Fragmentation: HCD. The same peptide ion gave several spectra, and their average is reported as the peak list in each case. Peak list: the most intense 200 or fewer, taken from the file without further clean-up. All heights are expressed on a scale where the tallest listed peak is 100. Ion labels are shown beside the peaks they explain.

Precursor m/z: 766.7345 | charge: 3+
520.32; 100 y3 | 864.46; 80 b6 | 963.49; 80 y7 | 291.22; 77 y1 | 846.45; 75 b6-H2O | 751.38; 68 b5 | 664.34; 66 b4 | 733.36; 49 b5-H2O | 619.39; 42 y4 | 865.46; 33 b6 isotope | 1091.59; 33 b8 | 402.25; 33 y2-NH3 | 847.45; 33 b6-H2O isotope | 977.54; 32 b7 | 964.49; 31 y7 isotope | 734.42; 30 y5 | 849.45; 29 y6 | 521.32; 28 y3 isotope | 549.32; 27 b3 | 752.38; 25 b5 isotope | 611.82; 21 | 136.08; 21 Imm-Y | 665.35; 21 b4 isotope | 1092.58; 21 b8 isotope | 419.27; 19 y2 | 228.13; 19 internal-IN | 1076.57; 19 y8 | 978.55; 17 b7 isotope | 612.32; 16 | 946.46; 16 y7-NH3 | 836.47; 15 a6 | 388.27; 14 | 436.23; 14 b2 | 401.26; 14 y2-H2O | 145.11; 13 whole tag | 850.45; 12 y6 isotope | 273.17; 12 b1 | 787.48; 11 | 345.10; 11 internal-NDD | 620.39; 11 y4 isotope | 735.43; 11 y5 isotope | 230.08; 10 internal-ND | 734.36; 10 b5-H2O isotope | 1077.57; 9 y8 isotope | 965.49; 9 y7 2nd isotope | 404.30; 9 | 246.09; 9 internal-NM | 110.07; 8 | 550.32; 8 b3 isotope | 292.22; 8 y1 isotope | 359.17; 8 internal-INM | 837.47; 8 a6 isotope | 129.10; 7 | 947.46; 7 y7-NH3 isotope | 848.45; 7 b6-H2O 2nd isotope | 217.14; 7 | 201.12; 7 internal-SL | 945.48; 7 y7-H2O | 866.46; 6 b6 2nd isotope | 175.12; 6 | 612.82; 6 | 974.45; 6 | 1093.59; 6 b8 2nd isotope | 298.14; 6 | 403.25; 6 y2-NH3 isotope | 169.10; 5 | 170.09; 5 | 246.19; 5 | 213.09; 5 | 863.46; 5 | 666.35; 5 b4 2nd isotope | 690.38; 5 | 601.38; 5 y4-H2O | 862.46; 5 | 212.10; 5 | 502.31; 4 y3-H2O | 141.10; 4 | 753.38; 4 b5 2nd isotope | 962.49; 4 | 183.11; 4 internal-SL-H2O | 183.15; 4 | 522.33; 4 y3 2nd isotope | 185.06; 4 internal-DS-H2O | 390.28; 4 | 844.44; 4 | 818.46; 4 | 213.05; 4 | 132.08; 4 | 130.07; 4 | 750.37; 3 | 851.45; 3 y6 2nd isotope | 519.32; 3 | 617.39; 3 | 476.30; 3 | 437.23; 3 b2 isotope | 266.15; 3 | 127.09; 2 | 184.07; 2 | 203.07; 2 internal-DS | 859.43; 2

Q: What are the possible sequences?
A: (+144.10)-QYLDSLINMINDDVTQK(+144.10), probability 0.99

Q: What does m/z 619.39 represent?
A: At m/z 619.39 the ion is y4, which denotes the last 4 residues (VTQK), charge 1+.

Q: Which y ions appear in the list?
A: y1, y2, y3, y4, y5, y6, y7 and y8.